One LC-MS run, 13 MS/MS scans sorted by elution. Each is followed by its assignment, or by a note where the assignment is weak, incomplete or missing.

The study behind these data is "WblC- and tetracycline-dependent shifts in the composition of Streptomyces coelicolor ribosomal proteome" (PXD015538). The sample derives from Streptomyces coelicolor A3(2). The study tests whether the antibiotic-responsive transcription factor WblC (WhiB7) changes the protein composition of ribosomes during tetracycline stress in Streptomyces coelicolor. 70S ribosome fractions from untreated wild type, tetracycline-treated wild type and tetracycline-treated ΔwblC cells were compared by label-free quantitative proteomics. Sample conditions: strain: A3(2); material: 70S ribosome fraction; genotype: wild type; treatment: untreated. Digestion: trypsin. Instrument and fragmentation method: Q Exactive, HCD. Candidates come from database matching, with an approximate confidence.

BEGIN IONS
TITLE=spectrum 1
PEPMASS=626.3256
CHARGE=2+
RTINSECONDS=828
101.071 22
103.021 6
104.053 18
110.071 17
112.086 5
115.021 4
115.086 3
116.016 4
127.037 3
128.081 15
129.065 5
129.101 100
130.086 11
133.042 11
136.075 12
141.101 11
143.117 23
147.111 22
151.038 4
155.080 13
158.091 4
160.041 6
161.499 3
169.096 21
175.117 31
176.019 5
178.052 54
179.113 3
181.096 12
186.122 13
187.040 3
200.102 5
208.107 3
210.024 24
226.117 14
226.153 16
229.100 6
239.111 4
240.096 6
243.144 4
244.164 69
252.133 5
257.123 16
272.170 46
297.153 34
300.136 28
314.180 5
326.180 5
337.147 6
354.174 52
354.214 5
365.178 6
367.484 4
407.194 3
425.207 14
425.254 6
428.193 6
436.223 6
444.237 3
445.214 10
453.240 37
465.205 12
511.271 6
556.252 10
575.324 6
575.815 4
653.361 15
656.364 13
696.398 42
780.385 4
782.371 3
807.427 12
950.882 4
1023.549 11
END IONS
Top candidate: MPAQQPGAQVPK
Assignment confidence: secure, 99%
Peak labels:
| m/z | ion |
|---|---|
| 129.10 | y1-H2O |
| 244.16 | y2 |
| 354.17 | internal QQP |
| 696.40 | y7 |
| 453.24 | internal PGAQV |
| 297.15 | internal PAQ |
| 300.14 | b3 |
| 101.07 | imm. Q |
| 147.11 | y1 |
| 104.05 | imm. M |
| 257.12 | internal GAQ |
| 226.15 | y2-H2O |
| 226.12 | internal PGA |
| 807.43 | y8-NH3 |
| 1023.55 | y10 |
| 130.09 | y1-NH3 |
| 556.25 | b5 |
| 428.19 | b4 |
| 229.10 | b2 |

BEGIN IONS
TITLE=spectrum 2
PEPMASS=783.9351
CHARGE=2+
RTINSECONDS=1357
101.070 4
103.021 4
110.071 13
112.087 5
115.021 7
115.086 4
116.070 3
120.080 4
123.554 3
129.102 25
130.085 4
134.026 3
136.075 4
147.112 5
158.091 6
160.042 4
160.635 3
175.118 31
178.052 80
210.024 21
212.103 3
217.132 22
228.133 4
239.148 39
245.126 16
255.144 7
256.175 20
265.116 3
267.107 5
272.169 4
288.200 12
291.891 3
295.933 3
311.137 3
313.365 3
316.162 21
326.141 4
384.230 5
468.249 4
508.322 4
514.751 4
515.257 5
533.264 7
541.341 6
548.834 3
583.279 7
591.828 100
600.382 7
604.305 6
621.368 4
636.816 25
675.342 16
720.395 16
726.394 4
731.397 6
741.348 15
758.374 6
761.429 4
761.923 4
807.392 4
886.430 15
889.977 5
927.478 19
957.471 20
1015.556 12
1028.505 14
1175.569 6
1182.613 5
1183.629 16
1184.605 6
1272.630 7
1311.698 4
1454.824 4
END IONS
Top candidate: VRQPAAGGVTTSGLPR
Assignment confidence: probable, 90%
Peak labels:
| m/z | ion |
|---|---|
| 239.15 | b2-NH3 |
| 175.12 | y1 |
| 256.18 | b2 |
| 927.48 | y10-NH3 |
| 1183.63 | y13 |
| 1015.56 | y11 |
| 255.14 | y2-NH3 |
| 158.09 | y1-NH3 |
| 731.40 | y7 |
| 384.23 | b3 |
| 1182.61 | b13 |
| 112.09 | imm. R-NH3 |
| 101.07 | imm. Q |
| 1311.70 | y14 |
| 272.17 | y2 |

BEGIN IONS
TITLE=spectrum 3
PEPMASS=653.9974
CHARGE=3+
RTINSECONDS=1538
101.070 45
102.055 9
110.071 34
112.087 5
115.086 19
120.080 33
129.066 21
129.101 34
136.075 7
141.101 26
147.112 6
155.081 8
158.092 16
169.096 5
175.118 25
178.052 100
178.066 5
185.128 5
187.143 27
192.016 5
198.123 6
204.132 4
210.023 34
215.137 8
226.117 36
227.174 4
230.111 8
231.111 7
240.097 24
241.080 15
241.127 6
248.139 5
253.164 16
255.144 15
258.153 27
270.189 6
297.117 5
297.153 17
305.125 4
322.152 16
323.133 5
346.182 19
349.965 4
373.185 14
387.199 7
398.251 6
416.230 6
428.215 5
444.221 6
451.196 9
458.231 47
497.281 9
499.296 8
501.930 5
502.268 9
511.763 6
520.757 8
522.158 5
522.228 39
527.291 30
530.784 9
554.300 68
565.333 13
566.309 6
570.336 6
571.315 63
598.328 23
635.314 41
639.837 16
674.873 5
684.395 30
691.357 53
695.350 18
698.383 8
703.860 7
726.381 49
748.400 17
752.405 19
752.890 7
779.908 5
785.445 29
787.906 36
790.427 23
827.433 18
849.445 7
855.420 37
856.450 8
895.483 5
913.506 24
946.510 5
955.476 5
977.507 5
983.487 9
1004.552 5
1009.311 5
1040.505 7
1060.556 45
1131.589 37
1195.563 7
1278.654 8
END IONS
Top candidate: LRQEAQEQGATLIAEM[+15.9949]R
Assignment confidence: secure, 99%
Peak labels:
| m/z | ion |
|---|---|
| 571.32 | y5-CH4SO |
| 726.38 | b6 |
| 458.23 | y4-CH4SO |
| 101.07 | imm. Q |
| 635.31 | y5 |
| 522.23 | y4 |
| 855.42 | b7 |
| 684.40 | y6-CH4SO |
| 527.29 | b4 |
| 785.45 | y7-CH4SO |
| 258.15 | y2-CH4SO |
| 175.12 | y1 |
| 913.51 | y9-CH4SO |
| 598.33 | b5 |
| 827.43 | a7 |
| 748.40 | y6 |
| 322.15 | y2 |
| 253.16 | b2-NH3 |
| 158.09 | y1-NH3 |
| 255.14 | b4-H2O 2+ |
| 451.20 | y3 |
| 983.49 | b8 |
| 102.06 | imm. E |
| 520.76 | b9 2+ |
| 499.30 | a4 |
| 230.11 | internal GAT |
| 1195.56 | b11-NH3 |
| 849.45 | y7 |
| 387.20 | y3-CH4SO |
| 1040.51 | b9 |
| 270.19 | b2 |
| 570.34 | a5 |
| 398.25 | b3 |
| 977.51 | y9 |
| 428.22 | b7 2+ |
| 112.09 | imm. R-NH3 |
| 305.13 | y2-NH3 |

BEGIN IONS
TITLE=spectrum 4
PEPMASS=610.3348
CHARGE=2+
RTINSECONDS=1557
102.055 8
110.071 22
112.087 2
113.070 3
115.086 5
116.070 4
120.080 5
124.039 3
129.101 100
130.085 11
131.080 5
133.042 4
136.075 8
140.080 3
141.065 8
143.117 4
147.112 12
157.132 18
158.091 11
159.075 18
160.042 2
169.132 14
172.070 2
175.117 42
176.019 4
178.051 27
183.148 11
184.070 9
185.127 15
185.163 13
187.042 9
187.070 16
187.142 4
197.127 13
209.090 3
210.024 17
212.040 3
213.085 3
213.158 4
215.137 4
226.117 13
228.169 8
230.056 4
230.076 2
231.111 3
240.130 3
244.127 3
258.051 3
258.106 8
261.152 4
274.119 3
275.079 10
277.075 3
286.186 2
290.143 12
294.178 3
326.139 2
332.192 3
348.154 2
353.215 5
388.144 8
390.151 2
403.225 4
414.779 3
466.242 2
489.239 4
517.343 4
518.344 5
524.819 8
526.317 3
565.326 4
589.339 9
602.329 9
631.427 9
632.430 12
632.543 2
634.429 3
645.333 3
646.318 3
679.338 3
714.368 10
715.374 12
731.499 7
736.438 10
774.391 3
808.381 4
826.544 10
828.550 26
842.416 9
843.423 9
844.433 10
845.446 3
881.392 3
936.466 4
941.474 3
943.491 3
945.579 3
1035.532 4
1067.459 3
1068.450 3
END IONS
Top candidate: ALVKEFEAANK
Assignment confidence: probable, 90%
Peak labels:
| m/z | ion |
|---|---|
| 129.10 | y1-H2O |
| 157.13 | a2 |
| 185.13 | b2 |
| 147.11 | y1 |
| 130.09 | y1-NH3 |
| 102.06 | imm. E |
| 120.08 | imm. F |
| 403.23 | y4 |
| 808.38 | y7 |
| 936.47 | y8 |
| 261.15 | y2 |
| 1035.53 | y9 |
| 244.13 | y2-NH3 |
| 332.19 | y3 |
| 679.34 | y6 |

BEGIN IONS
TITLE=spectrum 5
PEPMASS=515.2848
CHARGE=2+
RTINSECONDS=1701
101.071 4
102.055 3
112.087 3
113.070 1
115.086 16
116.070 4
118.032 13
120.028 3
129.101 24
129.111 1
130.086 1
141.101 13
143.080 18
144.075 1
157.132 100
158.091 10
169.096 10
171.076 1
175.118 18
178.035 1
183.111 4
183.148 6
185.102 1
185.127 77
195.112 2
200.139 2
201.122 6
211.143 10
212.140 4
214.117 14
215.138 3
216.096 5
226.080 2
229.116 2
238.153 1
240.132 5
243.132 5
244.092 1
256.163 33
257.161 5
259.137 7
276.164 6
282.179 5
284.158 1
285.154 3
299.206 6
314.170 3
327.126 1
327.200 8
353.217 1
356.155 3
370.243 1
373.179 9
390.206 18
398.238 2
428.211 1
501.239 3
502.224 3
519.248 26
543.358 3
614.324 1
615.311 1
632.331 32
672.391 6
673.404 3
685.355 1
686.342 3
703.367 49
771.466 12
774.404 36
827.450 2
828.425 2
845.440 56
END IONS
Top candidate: ALAAALENTR
Assignment confidence: secure, 99%
Peak labels:
| m/z | ion |
|---|---|
| 157.13 | a2 |
| 185.13 | b2 |
| 845.44 | y8 |
| 703.37 | y6 |
| 774.40 | y7 |
| 256.16 | b3 |
| 632.33 | y5 |
| 519.25 | y4 |
| 390.21 | y3 |
| 143.08 | internal AA |
| 175.12 | y1 |
| 115.09 | internal AA-CO |
| 214.12 | internal AAA |
| 158.09 | y1-NH3 |
| 373.18 | y3-NH3 |
| 327.20 | b4 |
| 259.14 | y2-NH3 |
| 276.16 | y2 |
| 299.21 | a4 |
| 243.13 | internal LE |
| 216.10 | internal NT |
| 112.09 | imm. R-NH3 |
| 102.06 | imm. E |
| 502.22 | y4-NH3 |
| 314.17 | internal ALE |
| 501.24 | y4-H2O |
| 686.34 | y6-NH3 |
| 215.14 | internal LE-CO |
| 226.08 | internal EN-H2O |
| 398.24 | b5 |
| 428.21 | internal ALEN |
| 238.15 | b3-H2O |
| 370.24 | a5 |
| 615.31 | y5-NH3 |
| 244.09 | internal EN |
| 614.32 | y5-H2O |
| 685.36 | y6-H2O |
| 129.11 | imm. R |

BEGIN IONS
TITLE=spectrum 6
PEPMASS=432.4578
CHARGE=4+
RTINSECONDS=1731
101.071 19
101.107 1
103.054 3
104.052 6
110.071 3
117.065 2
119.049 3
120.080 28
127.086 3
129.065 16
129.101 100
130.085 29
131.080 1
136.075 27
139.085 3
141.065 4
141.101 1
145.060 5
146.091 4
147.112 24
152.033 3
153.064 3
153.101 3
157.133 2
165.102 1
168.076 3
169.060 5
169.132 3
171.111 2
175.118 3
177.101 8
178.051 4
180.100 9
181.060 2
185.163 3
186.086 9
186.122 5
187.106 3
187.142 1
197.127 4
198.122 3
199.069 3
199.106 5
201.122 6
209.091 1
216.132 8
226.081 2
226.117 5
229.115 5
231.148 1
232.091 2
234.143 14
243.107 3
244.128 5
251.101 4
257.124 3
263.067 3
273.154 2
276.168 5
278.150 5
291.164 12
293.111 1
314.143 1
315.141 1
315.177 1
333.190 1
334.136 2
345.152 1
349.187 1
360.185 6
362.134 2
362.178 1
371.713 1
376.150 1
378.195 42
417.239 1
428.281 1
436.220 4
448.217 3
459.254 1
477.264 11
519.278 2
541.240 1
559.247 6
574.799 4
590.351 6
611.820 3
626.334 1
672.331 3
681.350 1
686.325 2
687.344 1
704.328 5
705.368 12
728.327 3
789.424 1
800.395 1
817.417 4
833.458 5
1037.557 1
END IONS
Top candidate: LM[+15.9949]DYGKFKYESAMK
Assignment confidence: probable, 90%
Peak labels:
| m/z | ion |
|---|---|
| 129.10 | y1-H2O |
| 130.09 | y1-NH3 |
| 120.08 | imm. F |
| 136.08 | imm. Y |
| 147.11 | y1 |
| 104.05 | imm. M |
| 278.15 | y2 |
| 197.13 | b2-CH4SO |
| 436.22 | y4 |
| 728.33 | y6 |
| 101.11 | imm. K |
| 333.19 | internal GKF |
| 376.15 | b3 |
| 349.19 | y3 |
Likely interfering peptide: AGQGFKDLVSGSK (3+), giving b2 129.07, y2 234.14, b3 257.12, y3 291.16, b4 314.14, y4 378.20, y5 477.26, b7 704.33, y7 705.37, b8 817.42, y10 1037.56

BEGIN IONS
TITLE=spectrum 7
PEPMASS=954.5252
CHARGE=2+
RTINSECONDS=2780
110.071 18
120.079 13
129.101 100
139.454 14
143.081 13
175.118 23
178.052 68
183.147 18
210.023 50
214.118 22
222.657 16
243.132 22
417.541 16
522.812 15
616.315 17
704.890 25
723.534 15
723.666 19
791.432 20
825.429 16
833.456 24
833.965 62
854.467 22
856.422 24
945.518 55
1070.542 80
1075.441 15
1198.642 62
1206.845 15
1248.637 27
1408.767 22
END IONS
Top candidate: IELGSPIKTLGAHETSVR
Assignment confidence: probable, 90%
Peak labels:
| m/z | ion |
|---|---|
| 1070.54 | y10 |
| 1198.64 | y11 |
| 945.52 | precursor-H2O 2+ |
| 704.89 | y13 2+ |
| 833.46 | y16 2+ |
| 856.42 | y8 |
| 175.12 | y1 |
| 243.13 | b2 |
| 1408.77 | y13 |
| 110.07 | imm. H |

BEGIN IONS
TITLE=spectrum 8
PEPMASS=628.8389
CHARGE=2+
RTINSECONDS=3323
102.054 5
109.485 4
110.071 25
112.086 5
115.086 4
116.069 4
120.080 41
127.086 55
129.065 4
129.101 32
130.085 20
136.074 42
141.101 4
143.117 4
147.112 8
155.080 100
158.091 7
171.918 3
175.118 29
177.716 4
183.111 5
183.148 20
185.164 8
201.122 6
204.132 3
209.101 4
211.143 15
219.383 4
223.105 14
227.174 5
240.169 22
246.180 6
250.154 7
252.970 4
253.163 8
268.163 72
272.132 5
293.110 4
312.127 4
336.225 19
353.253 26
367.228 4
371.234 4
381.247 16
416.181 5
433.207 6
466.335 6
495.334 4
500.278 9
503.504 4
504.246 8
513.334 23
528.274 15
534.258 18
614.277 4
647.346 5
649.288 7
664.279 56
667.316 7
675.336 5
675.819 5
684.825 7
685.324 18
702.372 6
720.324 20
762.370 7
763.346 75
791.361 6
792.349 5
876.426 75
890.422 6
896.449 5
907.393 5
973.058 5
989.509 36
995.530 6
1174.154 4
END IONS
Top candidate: GPLLLVC[+57.0215]ASGNR
Assignment confidence: secure, 99%
Peak labels:
| m/z | ion |
|---|---|
| 155.08 | b2 |
| 876.43 | y8 |
| 763.35 | y7 |
| 268.16 | b3 |
| 664.28 | y6 |
| 127.09 | a2 |
| 989.51 | y9 |
| 175.12 | y1 |
| 353.25 | a4 |
| 240.17 | a3 |
| 183.15 | internal PL-CO |
| 381.25 | b4 |
| 211.14 | internal PL |
| 504.25 | y5 |
| 250.15 | b3-H2O |
| 158.09 | y1-NH3 |
| 227.17 | internal LL |
| 272.13 | y2-NH3 |
| 416.18 | y4-NH3 |
| 112.09 | imm. R-NH3 |

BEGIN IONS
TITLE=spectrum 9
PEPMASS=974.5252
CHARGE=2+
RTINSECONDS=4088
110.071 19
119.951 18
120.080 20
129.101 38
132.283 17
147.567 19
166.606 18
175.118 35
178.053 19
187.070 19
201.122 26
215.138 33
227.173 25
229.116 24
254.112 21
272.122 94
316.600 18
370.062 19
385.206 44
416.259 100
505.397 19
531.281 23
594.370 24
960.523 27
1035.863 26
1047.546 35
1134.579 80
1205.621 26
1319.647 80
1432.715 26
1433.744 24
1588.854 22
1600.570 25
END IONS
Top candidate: TTSLLLNASSGPFKDAGLR
Assignment confidence: probable, 90%
Peak labels:
| m/z | ion |
|---|---|
| 416.26 | y4 |
| 272.12 | b3-H2O |
| 1134.58 | y11 |
| 1319.65 | y13 |
| 385.21 | b4-H2O |
| 1047.55 | y10 |
| 175.12 | y1 |
| 960.52 | y9 |
| 1205.62 | y12 |
| 1432.72 | y14 |
| 201.12 | internal SL |
| 227.17 | internal LL |
| 531.28 | y5 |
| 120.08 | imm. F |
| 187.07 | internal DA |

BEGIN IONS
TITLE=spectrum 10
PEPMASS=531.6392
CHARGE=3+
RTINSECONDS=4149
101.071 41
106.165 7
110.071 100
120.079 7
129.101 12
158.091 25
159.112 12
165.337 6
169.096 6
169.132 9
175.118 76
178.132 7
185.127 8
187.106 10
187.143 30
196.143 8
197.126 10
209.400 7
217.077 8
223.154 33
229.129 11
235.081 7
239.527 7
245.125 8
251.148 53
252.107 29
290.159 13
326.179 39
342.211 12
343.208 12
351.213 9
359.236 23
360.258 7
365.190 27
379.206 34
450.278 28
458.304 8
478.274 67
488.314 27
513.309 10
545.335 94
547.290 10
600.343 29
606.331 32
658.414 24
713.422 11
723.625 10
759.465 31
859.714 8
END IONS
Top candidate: HLGAVQLDTISVLAR
Assignment confidence: secure, 99%
Peak labels:
| m/z | ion |
|---|---|
| 110.07 | imm. H |
| 545.34 | y5 |
| 175.12 | y1 |
| 478.27 | b5 |
| 251.15 | b2 |
| 101.07 | imm. Q |
| 379.21 | b4 |
| 223.15 | a2 |
| 606.33 | b6 |
| 759.47 | y7 |
| 450.28 | a5 |
| 158.09 | y1-NH3 |
| 658.41 | y6 |
| 359.24 | y3 |
| 290.16 | b3-H2O |
| 159.11 | internal SV-CO |
| 342.21 | y3-NH3 |
| 229.13 | y2-NH3 |
| 187.11 | internal SV |
| 351.21 | a4 |
| 458.30 | y4 |
| 185.13 | internal LA |
| 169.10 | internal SV-H2O |

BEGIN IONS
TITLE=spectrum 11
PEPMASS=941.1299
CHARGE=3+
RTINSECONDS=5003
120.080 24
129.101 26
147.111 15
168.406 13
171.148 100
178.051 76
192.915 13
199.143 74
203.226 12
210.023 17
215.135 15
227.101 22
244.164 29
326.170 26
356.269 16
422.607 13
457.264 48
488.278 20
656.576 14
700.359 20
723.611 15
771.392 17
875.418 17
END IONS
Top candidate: VVVSGDDAWQTIHGYVSHVAPDLAER
Assignment confidence: uncertain, 60%
Peak labels:
| m/z | ion |
|---|---|
| 171.15 | a2 |
| 199.14 | b2 |
| 326.17 | internal PDL |
| 700.36 | y6 |
| 488.28 | y4 |
| 771.39 | y7 |

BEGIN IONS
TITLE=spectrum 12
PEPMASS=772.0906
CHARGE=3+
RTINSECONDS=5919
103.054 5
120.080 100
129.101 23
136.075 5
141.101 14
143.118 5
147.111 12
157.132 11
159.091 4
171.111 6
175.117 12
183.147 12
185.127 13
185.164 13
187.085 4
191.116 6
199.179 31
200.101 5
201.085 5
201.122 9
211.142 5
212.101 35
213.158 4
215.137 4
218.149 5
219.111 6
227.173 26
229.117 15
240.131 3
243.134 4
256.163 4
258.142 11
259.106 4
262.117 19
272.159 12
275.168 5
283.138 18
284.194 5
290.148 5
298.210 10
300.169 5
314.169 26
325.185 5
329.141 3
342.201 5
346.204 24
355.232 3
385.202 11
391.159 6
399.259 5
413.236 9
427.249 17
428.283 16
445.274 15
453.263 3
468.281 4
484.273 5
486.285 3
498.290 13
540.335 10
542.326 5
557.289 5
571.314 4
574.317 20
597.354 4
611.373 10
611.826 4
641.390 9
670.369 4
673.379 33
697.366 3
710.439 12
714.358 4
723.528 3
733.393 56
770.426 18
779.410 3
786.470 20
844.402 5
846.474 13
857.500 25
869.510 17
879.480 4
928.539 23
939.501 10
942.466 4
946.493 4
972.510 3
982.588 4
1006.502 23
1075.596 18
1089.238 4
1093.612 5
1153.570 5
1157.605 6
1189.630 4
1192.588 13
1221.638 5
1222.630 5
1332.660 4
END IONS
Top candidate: LWDTFIKEDALLVEVNPLAK
Assignment confidence: probable, 90%
Peak labels:
| m/z | ion |
|---|---|
| 120.08 | imm. F |
| 129.10 | y1-H2O |
| 770.43 | y7 |
| 869.51 | y8 |
| 428.28 | y4 |
| 147.11 | y1 |
| 298.21 | internal ALL |
| 413.24 | internal DALL |
| 641.39 | y6 |
| 201.12 | y2-NH3 |
| 542.33 | y5 |
| 325.19 | internal NPL |
| 342.20 | internal LVE |
| 218.15 | y2 |
| 300.17 | b2 |
| 982.59 | y9 |
| 1332.66 | b11 |
| 159.09 | imm. W |
| 697.37 | y13-NH3 2+ |

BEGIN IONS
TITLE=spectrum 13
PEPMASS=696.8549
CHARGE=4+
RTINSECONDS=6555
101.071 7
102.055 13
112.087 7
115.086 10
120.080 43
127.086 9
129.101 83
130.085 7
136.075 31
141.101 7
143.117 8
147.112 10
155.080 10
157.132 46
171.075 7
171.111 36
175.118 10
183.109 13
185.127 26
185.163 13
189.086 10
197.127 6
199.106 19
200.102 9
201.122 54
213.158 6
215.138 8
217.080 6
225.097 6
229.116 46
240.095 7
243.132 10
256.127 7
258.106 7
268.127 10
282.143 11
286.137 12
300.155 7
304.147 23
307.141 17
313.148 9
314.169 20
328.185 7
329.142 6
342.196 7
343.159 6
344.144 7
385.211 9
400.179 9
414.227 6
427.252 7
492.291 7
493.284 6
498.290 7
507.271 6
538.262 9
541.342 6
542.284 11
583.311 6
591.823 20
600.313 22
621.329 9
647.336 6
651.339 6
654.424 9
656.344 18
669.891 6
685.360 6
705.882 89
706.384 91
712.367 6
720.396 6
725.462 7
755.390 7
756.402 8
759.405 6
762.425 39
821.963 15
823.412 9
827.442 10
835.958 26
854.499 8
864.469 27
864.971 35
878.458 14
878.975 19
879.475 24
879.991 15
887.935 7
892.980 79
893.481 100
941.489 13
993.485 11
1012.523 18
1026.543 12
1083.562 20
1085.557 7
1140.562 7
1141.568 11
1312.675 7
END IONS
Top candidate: ALELAQEYDLDLVEVAANARPPVC[+57.0215]K
Assignment confidence: secure, 99%
Peak labels:
| m/z | ion |
|---|---|
| 706.38 | y13 2+ 13C |
| 705.88 | y13 2+ |
| 129.10 | y1-H2O |
| 157.13 | a2 |
| 762.43 | y14 2+ |
| 136.08 | imm. Y |
| 185.13 | b2 |
| 600.31 | y5 |
| 591.82 | y11 2+ |
| 1083.56 | y10 |
| 314.17 | b3 |
| 656.34 | y12 2+ |
| 1012.52 | y9 |
| 307.14 | y2 |
| 941.49 | y8 |
| 102.06 | imm. E |
| 1141.57 | b21 2+ |
| 282.14 | internal EVA-H2O |
| 542.28 | y10 2+ |
| 827.44 | y7 |
| 147.11 | y1 |
| 756.40 | y6 |
| 344.14 | internal DLD |
| 112.09 | imm. R-NH3 |
| 130.09 | y1-NH3 |
| 755.39 | b7 |
| 328.19 | internal DLV |
| 427.25 | b4 |
| 101.07 | imm. Q |
| 498.29 | b5 |
| 300.16 | internal EVA |
| 583.31 | y11-NH3 2+ |
| 414.23 | y7 2+ |
| 647.34 | y12-H2O 2+ |
| 329.14 | internal AQE |
Likely interfering peptide: RAIVTLAEGDRIDIFGGPTS (3+), giving y3 304.15, b5 541.34, b6 654.42, b7 725.46, b8 854.50